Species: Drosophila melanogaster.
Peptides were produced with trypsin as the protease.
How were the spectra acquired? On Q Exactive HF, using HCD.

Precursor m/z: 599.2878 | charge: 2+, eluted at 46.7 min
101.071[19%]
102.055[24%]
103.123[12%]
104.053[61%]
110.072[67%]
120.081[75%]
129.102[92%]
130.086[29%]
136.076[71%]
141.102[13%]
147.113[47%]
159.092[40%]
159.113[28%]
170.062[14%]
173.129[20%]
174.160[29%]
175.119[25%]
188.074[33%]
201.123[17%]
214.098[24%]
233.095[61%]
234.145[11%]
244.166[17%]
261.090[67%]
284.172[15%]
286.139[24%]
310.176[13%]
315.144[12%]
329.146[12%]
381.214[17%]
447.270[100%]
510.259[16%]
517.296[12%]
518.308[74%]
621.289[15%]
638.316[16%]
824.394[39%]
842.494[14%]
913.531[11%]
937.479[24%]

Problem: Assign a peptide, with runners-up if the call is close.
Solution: MELWQEAYK (confidence 99%)

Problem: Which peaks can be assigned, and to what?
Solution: 129.102 y1-H2O | 136.076 imm. Y | 261.090 b2 | 104.053 imm. M | 233.095 a2 | 147.113 y1 | 159.092 imm. W | 824.394 y6 | 130.086 y1-NH3 | 937.479 y7 | 102.055 imm. E | 101.071 imm. Q | 381.214 y3 | 638.316 y5 | 510.259 y4 | 621.289 y5-NH3 | 310.176 y2 | 329.146 internal QEA

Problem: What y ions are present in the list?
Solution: y1, y2, y3, y4, y5, y6 and y7.

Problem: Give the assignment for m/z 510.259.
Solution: Peak m/z 510.259 -> y4: the last 4 residues (EAYK), charge 1+.

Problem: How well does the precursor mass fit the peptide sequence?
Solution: We calculate m/z 599.2841, so the error is +6.2 ppm.